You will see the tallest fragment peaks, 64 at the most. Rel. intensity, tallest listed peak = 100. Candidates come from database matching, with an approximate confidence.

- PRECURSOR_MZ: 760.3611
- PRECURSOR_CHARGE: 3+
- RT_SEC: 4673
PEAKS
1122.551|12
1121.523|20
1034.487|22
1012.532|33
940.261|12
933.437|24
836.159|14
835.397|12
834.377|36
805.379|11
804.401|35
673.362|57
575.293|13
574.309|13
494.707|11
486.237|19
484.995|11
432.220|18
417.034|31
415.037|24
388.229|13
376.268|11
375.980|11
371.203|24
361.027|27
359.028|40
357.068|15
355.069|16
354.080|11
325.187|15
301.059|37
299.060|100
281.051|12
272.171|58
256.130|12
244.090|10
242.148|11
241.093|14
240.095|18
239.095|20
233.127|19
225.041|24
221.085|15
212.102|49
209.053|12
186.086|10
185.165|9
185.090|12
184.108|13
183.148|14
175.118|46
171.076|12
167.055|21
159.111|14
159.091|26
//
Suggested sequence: MPSAVGYQPNLSTEMGALQER, probable, 90%
Calculated mass: 2278.0722 Da; Error: -4.7 ppm; Bond coverage: 9 of 20; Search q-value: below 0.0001; Organism: Nitrospira moscoviensis; Neutral mass: 2278.061 Da
Peak identities:
ion	m/z
y(1)	175.12
int. GAL	242.15
int. PSA	256.13
int. PNL	325.19
y(3)	432.22
b(5)	486.24
y(6)	673.36
y(7)	804.40
b(8)	834.38
y(8)	933.44
y(9)	1034.49
y(10)	1121.52

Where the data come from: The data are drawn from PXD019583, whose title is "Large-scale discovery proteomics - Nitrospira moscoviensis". The sample was taken from Nitrospira moscoviensis. Experimental condition: run type: fraction series; strain: M-1; genome: NZ_CP011801.1; material: cells; medium: NOB mineral salts medium with nitrite; setting: membrane bioreactor, steady state; extract: soluble protein fraction, high pH reversed-phase fractionated; fraction: high pH fraction 8. The digestion used trypsin. The peptides were measured on Q Exactive.